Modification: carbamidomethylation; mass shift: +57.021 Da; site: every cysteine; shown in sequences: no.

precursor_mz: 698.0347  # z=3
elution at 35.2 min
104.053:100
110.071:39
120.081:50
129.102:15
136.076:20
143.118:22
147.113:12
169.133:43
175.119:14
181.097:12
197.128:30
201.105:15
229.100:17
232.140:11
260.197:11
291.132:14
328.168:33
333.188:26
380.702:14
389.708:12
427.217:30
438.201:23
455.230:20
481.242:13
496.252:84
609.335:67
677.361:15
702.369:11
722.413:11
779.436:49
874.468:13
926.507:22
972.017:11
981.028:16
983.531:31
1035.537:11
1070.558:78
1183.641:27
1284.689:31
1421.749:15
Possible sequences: {"MPVTEIHTISGFGLIYTGR": "99%"}
Calculated monoisotopic mass: 2091.0823 Da | Precursor mass error: -0.0 ppm | Backbone bonds with an ion: 16 of 18 | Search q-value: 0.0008 | Protein: Tr-type G domain-containing protein (H312_02492, A0A059EYL3) | Location: 263-281 | Species: Anncaliia algerae | Neutral mass: 2091.082 Da | Stretches of unproven order: T4-I6
Fragment matches: Imm-M = 104.05, Imm-H = 110.07, Imm-F = 120.08, Imm-Y = 136.08, internal-PV-CO = 169.13, y1 = 175.12, internal-PV = 197.13, a2 = 201.11, b2 = 229.10, y2 = 232.14, b3 = 328.17, y3 = 333.19, internal-PVTE = 427.22, b8^2 = 455.23, internal-TEIH = 481.24, y4 = 496.25, y5 = 609.34, internal-PVTEIH = 677.36, y13-H2O^2 = 702.37, y6 = 722.41, y7 = 779.44, y8 = 926.51, y18-H2O^2 = 972.02, y18^2 = 981.03, y9 = 983.53, y10 = 1070.56, y11 = 1183.64, y12 = 1284.69, y13 = 1421.75

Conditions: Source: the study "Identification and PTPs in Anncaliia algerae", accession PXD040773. Sampled organism(s): Anncaliia algerae. The sample: material: purified polar tubes from germinated spores; extract: total extract: 2.5% SDS with 100 mM DTT. Cleaved with trypsin. Instrument: Q Exactive HF (fragmentation by HCD).